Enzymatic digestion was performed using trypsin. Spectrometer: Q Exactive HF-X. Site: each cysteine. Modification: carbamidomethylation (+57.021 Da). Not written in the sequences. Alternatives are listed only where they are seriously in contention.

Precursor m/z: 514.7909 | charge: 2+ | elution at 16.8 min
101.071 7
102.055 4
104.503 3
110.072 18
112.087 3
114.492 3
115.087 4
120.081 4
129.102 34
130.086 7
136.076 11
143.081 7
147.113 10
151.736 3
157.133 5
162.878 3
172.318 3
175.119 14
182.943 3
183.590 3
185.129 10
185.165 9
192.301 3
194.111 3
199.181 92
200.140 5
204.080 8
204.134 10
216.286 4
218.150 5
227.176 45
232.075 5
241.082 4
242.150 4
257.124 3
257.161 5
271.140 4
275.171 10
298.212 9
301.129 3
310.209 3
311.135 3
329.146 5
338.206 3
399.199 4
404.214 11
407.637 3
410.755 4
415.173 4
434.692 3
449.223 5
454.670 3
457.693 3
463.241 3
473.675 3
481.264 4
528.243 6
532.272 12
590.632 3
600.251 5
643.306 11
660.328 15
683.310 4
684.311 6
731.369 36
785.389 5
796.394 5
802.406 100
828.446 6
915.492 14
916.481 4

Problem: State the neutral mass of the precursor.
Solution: The calculation (m/z − 1.00728) × 2 returns 1027.567 Da.

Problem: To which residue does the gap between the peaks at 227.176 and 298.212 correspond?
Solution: Gap of 71.036 observed, consistent with residue mass 71.037 for alanine (A).

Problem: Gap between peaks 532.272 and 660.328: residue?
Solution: The match is glutamine (Q): gap 128.056, residue mass 128.059.

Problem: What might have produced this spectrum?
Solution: LLAAQQEAGK
Certainty: high

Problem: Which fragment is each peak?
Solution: immonium Q 101.07, immonium E 102.06, AA-CO internal 115.09, y(1)-H2O 129.10, y(1)-NH3 130.09, AA internal 143.08, y(1) 147.11, LA-CO internal 157.13, LA internal 185.13, a(2) 199.18, y(2) 204.13, b(2) 227.18, QQ internal 257.12, y(3)-H2O 257.16, AAQ internal 271.14, y(3) 275.17, b(3) 298.21, QEA-H2O internal 311.14, QEA internal 329.15, AAQQ internal 399.20, y(4) 404.21, y(5) 532.27, y(6)-NH3 643.31, y(6) 660.33, y(7) 731.37, y(8) 802.41, y(9) 915.49